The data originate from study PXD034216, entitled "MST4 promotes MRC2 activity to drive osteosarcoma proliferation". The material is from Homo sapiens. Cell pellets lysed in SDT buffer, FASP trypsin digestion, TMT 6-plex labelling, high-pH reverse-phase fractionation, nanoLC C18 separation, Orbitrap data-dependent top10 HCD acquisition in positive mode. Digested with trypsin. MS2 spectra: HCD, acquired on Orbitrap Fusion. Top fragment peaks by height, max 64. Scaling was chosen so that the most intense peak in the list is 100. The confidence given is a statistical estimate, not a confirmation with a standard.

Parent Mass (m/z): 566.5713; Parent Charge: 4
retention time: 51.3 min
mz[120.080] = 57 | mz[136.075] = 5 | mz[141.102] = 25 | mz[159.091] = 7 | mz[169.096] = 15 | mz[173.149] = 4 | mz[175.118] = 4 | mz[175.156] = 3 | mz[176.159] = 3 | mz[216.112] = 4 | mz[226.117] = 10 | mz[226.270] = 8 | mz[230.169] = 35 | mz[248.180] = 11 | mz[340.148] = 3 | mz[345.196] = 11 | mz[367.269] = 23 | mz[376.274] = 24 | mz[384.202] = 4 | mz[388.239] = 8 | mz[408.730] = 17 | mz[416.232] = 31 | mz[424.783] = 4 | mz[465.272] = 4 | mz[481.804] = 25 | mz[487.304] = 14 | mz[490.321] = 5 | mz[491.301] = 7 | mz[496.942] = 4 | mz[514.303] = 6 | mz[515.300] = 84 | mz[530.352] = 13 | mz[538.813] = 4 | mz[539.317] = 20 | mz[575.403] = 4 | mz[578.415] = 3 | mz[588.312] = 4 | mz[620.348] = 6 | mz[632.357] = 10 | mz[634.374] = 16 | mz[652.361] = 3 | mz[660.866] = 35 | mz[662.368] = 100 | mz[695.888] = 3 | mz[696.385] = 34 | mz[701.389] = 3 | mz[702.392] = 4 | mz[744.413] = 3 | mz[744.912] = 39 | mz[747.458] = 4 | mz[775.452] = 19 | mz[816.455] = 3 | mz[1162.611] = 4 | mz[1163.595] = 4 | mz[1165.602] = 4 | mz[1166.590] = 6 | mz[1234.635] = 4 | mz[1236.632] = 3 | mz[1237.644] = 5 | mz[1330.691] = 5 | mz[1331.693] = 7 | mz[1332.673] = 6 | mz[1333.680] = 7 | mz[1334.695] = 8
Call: [TMT6plex]-DAVFIPAGWDNDK[TMT6plex]K[TMT6plex] [confident]
Mods: a TMT 6/10/11-plex tag on the N-terminus, a TMT 6/10/11-plex tag on K13 and a TMT 6/10/11-plex tag on K14
Matched intensity: 76%
Cleavages seen: 13 of 13
Protein match: Cytoplasmic dynein 1 light intermediate chain 1 (DYNC1LI1, Q9Y6G9)
Order not fixed by the main ion series: none
Fragment matches:
- y1, 376.274
- y2²⁺, 367.269
- y3²⁺, 424.783
- y4²⁺, 481.804
- y5²⁺, 539.317
- y6²⁺, 632.357
- y7²⁺, 660.866
- y8²⁺, 696.385
- y9²⁺, 744.912
- y9³⁺, 496.942
- b1, 345.196
- b2, 416.232
- b3, 515.300
- b4, 662.368
- b5, 775.452
- a2, 388.239
- a3, 487.304
- a4, 634.374
- a5, 747.458
- internal PA-CO, 141.102
- internal PA, 169.096
- internal PAG, 226.117
- F immonium, 120.080
- W immonium, 159.091
- whole tag, 230.169